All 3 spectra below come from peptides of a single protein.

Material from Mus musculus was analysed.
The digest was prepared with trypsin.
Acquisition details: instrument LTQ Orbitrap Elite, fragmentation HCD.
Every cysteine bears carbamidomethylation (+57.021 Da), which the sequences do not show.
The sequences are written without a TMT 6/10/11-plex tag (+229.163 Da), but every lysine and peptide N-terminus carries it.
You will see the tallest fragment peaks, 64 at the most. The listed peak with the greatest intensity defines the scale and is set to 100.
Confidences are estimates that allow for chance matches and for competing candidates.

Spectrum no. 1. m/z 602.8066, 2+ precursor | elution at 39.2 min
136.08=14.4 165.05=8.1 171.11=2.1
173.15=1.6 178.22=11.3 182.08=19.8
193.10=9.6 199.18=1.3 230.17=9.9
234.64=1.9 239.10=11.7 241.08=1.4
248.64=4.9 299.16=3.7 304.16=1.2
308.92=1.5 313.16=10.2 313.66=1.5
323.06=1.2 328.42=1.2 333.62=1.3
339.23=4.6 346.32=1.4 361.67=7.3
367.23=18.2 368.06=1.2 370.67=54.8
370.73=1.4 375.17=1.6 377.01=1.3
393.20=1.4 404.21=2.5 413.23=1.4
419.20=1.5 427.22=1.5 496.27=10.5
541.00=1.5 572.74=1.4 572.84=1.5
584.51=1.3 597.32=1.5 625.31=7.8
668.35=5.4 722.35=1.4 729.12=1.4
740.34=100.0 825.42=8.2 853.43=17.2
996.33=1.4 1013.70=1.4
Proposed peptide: HEEDLLGY 99%
Interpreted peaks:
182.08  y1 +Y
239.10  y2 +G
367.23  b1 +H
496.27  b2 +E
625.31  b3 +E
740.34  b4 +D
370.67  b4²⁺
853.43  b5 +L
427.22  b5²⁺
361.67  b4-H2O²⁺
339.23  a1
597.32  a3
171.11  internal LG
136.08  imm(Y)
230.17  tag ion

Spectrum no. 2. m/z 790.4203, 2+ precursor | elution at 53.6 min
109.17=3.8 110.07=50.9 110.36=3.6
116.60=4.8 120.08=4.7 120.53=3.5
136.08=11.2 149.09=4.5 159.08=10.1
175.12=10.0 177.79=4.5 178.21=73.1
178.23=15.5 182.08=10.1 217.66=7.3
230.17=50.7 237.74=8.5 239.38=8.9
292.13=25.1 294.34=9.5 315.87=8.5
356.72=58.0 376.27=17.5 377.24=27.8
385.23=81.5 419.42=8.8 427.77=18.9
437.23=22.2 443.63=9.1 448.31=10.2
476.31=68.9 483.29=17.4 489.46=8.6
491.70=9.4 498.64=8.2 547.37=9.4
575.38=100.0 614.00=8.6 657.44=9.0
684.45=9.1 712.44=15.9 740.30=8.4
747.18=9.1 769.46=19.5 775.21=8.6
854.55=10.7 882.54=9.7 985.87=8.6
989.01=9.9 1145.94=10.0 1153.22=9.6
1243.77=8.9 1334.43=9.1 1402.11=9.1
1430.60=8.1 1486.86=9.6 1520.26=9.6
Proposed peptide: FVVHGLTTGEQY 99%
Interpreted peaks:
182.08  y1 +Y
377.24  b1 +F
476.31  b2 +V
575.38  b3 +V
712.44  b4 +H
769.46  b5 +G
882.54  b6 +L
292.13  y2-H2O
483.29  b7-H2O²⁺
448.31  a2
854.55  a6
110.07  imm(H)
120.08  imm(F)
136.08  imm(Y)
230.17  tag ion

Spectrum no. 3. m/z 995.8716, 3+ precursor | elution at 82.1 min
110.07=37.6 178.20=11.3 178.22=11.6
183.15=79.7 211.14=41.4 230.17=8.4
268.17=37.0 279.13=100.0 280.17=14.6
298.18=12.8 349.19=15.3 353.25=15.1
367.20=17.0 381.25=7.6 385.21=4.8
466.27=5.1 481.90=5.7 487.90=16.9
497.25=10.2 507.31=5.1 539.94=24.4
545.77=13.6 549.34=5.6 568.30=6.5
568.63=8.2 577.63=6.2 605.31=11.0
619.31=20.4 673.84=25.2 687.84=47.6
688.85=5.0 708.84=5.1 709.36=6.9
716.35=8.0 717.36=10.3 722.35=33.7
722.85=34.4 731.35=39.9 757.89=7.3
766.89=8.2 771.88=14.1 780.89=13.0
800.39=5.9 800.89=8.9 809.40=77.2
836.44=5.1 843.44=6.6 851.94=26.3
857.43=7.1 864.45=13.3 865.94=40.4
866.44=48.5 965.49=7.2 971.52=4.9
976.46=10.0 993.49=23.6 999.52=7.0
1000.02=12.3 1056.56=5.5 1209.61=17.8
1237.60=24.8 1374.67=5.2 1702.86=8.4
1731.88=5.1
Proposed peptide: YRGEEEPFHSVGLPIGLPLSSVIPY 99%
Interpreted peaks:
279.13  y2 +PY
549.34  b2 +YR
864.45  b5 +GEE
993.49  b6 +E
497.25  b6²⁺
545.77  b7²⁺ +P
1237.60  b8 +F
619.31  b8²⁺
1374.67  b9 +H
687.84  b9²⁺
731.35  b10²⁺ +S
780.89  b11²⁺ +V
809.40  b12²⁺ +G
865.94  b13²⁺ +L
999.52  b16²⁺ +PIG
976.46  b6-NH3
722.35  b10-H2O²⁺
722.85  b10-NH3²⁺
771.88  b11-H2O²⁺
800.39  b12-H2O²⁺
800.89  b12-NH3²⁺
857.43  b13-NH3²⁺
836.44  a5
965.49  a6
1209.61  a8
183.15  internal LP-CO
211.14  internal LP
268.17  internal GLP
280.17  internal PLS-H2O
298.18  internal PLS
381.25  internal GLPI
385.21  internal PLSS
110.07  imm(H)
230.17  tag ion
866.44  b13²⁺ M+1
1000.02  b16²⁺ M+1

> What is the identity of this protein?
Myomesin 2 (Myom2, Q14BI5).

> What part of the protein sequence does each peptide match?
YRGEEEPFHSVGLPIGLPLSSVIPY (249-273), HEEDLLGY (637-644), FVVHGLTTGEQY (669-680).

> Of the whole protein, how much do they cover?
They account for 45 of the protein's 1463 residues (3%).